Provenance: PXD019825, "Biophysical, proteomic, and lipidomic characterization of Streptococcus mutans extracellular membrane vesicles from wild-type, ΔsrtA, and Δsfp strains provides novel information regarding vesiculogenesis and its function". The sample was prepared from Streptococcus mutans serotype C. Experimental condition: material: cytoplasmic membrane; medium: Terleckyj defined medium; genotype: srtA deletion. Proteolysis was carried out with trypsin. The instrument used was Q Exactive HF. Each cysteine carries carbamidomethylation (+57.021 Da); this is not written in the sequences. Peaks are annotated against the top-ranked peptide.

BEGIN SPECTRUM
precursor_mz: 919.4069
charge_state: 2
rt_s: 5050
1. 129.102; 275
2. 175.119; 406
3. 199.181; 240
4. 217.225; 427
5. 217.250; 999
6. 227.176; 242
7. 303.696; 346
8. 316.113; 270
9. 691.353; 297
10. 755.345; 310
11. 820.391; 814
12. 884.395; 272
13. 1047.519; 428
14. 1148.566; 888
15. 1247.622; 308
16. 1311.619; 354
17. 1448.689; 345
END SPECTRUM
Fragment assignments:
175.12	y1
316.11	b3
691.35	y7-CH4SO
755.35	y7
820.39	y8-CH4SO
884.40	y8
1047.52	y10-CH4SO
1148.57	y11-CH4SO
Call: EDAFYTNLEFGTAGM(ox)R
ID confidence: 0.90
Modified residues: oxidation on M15
Theoretical neutral mass: 1836.7989 Da
Cleavages seen: 4 of 15
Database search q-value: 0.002
Source protein: Phosphoglucomutase (IGS65_002860, A0AAX1K4R5)
Observed mass: 1836.799 Da
Residues the ladder does not order: E1-A3, F4-L8, F10-M15